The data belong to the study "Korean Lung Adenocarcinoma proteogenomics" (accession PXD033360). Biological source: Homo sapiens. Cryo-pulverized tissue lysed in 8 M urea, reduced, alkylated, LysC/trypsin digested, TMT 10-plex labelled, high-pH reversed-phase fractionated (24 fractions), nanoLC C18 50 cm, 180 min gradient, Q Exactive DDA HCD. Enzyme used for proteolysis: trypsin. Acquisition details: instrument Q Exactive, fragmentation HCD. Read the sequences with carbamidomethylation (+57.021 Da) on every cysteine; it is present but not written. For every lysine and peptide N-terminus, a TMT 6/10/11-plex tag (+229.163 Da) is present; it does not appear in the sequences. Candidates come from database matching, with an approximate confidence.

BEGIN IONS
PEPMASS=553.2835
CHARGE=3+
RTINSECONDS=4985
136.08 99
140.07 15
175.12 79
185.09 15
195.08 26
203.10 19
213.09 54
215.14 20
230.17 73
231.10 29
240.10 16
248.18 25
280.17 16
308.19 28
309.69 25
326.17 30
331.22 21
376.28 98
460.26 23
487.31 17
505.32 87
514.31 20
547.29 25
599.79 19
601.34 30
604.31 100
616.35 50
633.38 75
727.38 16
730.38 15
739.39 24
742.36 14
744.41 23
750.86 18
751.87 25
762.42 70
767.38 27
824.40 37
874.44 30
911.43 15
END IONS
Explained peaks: {"y1 +R": 175.12, "y5(2+)": 309.69, "y11(2+)": 599.79, "b1 +T": 331.22, "b2 +E": 460.26, "b3 +S": 547.29, "b4 +G": 604.31, "b5 +Y": 767.38, "b6 +G": 824.40, "b7 +S": 911.43, "b12(2+)": 742.36, "y4-17": 514.31, "y5-17": 601.34, "y6-17": 730.38, "y8-17": 874.44, "a5": 739.39, "Y immonium": 136.08, "intact tag": 230.17}
Possible peptides:
  TESGYGSESSLRR (0.99)
Modified residues: only the fixed ones
Theoretical neutral mass: 1656.8270 Da
Bond coverage: 9 of 12
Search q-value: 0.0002
Protein's organism: Homo sapiens
Observed mass: 1656.829 Da